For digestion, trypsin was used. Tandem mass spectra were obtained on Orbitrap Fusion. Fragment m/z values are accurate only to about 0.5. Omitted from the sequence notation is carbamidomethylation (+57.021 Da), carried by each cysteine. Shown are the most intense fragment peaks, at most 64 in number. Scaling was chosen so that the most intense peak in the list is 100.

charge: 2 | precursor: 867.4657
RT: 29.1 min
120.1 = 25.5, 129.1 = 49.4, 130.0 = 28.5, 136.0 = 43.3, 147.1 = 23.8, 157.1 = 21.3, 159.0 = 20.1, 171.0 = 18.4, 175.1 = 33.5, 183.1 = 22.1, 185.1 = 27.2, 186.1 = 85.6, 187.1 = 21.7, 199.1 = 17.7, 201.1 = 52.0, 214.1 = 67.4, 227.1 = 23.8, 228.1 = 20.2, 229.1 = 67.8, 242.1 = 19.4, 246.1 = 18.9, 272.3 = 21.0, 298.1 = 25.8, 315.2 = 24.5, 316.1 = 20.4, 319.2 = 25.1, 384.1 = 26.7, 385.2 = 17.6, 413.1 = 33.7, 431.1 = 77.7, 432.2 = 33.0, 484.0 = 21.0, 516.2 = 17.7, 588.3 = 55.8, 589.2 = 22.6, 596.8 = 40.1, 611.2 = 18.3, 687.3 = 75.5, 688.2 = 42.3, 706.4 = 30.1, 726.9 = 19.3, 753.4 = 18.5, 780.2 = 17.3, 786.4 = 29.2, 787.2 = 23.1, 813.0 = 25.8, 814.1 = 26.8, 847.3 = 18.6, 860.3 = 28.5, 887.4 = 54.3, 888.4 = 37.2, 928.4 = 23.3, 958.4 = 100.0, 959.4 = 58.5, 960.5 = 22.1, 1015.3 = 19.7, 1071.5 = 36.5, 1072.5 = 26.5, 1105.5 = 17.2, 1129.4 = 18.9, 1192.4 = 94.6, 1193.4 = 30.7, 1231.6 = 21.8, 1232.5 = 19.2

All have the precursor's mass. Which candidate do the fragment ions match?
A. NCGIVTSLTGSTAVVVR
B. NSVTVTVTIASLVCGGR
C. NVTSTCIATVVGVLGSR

Candidate C. A count of matched b and y ions gives 1 for A, 1 for B and 13 for C.

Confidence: 0.99
Assigned peaks:
- 157.1: y1-H2O
- 175.1: y1
- 186.1: a2
- 214.1: b2
- 298.1: b3-NH3
- 319.2: y3
- 384.1: b4-H2O
- 588.3: y6
- 589.2: y6 M+1
- 687.3: y7
- 688.2: y7 M+1
- 786.4: y8
- 847.3: b8
- 887.4: y9
- 888.4: y9 M+1
- 958.4: y10
- 959.4: y10 M+1
- 1071.5: y11
- 1072.5: y11 M+1
- 1129.4: b11-NH3
- 1231.6: y12
- 1232.5: y12 M+1